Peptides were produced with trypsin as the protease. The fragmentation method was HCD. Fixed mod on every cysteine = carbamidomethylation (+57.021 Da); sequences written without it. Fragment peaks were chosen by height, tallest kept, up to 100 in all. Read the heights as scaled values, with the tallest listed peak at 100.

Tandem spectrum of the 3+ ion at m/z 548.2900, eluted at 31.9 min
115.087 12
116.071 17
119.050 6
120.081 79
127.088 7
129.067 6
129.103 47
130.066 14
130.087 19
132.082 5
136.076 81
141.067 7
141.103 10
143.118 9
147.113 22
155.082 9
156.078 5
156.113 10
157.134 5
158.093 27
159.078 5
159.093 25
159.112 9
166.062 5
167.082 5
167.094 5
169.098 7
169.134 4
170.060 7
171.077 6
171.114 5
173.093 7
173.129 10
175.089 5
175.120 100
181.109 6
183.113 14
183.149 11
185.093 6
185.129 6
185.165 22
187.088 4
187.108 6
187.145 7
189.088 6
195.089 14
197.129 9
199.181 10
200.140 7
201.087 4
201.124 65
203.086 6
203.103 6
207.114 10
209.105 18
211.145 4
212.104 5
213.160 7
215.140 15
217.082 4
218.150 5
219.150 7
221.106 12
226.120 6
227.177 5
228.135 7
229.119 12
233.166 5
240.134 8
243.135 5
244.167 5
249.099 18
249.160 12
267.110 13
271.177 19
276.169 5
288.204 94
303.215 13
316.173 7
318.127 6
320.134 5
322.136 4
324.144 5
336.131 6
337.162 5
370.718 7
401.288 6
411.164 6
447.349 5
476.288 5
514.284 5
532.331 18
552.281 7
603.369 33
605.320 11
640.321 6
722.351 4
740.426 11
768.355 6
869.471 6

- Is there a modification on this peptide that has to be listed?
  Nope.

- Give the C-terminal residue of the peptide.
  Arginine, i.e. R.

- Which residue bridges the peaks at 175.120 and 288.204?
  The gap is 113.084, which matches leucine or isoleucine (L/I), residue mass 113.084.

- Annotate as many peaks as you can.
  m/z 175.120: y1
m/z 288.204: y2
m/z 603.369: y5
m/z 158.093: y1-NH3
m/z 271.177: y2-NH3
m/z 532.331: y4
m/z 740.426: y6
m/z 370.718: y6^2+
m/z 869.471: y7
m/z 401.288: y3

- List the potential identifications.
  RTQKEMEHAMLIR
Estimated probability: 0.99

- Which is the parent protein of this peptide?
  Serine/threonine-protein kinase TAO3 (TAOK3, Q9H2K8), residues 639 to 651.